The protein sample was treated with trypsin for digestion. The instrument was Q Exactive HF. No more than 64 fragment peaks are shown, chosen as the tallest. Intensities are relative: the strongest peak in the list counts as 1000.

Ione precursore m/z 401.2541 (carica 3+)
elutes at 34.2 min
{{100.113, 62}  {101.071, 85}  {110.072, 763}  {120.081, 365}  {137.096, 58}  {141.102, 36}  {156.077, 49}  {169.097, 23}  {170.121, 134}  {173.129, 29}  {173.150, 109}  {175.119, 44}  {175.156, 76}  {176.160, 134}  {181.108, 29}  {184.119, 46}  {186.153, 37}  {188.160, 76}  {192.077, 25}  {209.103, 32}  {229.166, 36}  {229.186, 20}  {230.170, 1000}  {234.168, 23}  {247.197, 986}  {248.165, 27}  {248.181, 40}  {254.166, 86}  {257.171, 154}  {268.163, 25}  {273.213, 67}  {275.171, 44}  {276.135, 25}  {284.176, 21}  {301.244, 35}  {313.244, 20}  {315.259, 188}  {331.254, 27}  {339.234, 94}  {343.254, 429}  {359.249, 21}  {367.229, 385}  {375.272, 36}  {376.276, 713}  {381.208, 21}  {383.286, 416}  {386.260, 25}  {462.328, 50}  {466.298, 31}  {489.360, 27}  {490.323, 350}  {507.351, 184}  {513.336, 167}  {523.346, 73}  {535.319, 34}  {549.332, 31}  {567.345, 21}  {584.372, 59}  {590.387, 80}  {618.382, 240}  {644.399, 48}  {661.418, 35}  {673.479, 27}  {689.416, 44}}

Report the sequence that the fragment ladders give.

Precursor record: m/z 401.2541 | charge 3+ | neutral mass 1200.740 Da.

From the C-terminus, the y series, with water plus one proton (19.018) as its origin:
y1 376.276: +357.258 = K(+229.16)
y2 513.336: +137.060 = H
y3 584.372: +71.036 = A
From the last y ion to the intact peptide (MH+): 617.38 = a stretch of undetermined residues

b series, N-terminal residue first, counted from a proton (1.007):
b1 343.254: +342.247 = L/I with the terminal +229.16
b2 490.323: +147.069 = F
b ion 618.382: +128.059 = perhaps Q, or A + G (order unknown)
b ion 689.416: +71.034 = A
Delta (MH+ - H2O - last b): 494.32 = perhaps H + K(+229.16) (order unknown)

What the steps support is [+229.1629]-LF<128.059>AHK[+229.1629]; they leave the rest open. Read L as L or I.

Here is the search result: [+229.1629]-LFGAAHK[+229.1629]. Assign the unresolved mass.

GA weighs 128.059, for the gap of 128.059.
Peptide mass: 1200.738 Da (calculated).

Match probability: 98%
Explained peaks:
- 230.170: intact tag
- 110.072: immonium H
- 376.276: y1
- 343.254: b1
- 120.081: immonium F
- 490.323: b2
- 618.382: b4
- 315.259: a1
- 513.336: y2
- 257.171: y2++
- 590.387: a4
- 584.372: y3
- 462.328: a2
- 689.416: b5
- 209.103: AH internal
- 181.108: AH-CO internal
- 276.135: FGA internal
- 284.176: y3-NH3++
- 359.249: y1-NH3
- 567.345: y3-NH3